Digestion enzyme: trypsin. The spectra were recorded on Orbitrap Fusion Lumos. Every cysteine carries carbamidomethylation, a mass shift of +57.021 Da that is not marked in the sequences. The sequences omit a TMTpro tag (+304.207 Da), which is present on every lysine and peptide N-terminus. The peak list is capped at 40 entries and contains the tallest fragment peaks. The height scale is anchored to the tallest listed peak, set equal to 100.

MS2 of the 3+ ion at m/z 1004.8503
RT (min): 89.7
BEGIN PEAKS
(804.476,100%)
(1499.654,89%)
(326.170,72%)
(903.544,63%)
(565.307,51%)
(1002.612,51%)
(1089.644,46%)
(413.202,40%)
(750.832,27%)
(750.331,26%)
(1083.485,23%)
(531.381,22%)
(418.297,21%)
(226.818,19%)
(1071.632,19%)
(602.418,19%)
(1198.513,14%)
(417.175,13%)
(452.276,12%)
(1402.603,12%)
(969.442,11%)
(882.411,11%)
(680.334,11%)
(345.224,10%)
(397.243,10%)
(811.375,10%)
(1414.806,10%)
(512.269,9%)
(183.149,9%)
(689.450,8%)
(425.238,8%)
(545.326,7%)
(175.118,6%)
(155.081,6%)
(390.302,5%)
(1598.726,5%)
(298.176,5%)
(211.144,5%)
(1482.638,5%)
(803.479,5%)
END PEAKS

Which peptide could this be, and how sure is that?
ILASDVVSPLDVPGFDNSAMDGYAVR
ID confidence: very strong, 99%

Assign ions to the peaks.
175.118 y1 +R | 345.224 y3 +AV | 565.307 y5 +GY | 680.334 y6 +D | 811.375 y7 +M | 882.411 y8 +A | 969.442 y9 +S | 1083.485 y10 +N | 1198.513 y11 +D | 1402.603 y13 +GF | 1499.654 y14 +P | 750.331 y14++ | 1598.726 y15 +V | 418.297 b1 +I | 531.381 b2 +L | 602.418 b3 +A | 689.450 b4 +S | 804.476 b5 +D | 903.544 b6 +V | 1002.612 b7 +V | 1089.644 b8 +S | 1414.806 b11 +PLD | 1482.638 y14-NH3 | 1071.632 b8-H2O | 390.302 a1 | 155.081 PG internal | 183.149 PL-CO internal | 211.144 PL internal | 298.176 SPL internal | 326.170 PLD internal | 397.243 VSPL internal | 413.202 SPLD internal | 417.175 PGFD internal | 425.238 PLDV internal | 750.832 y14++ 13C

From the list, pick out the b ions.
b1, b2, b3, b4, b5, b6, b7, b8 and b11.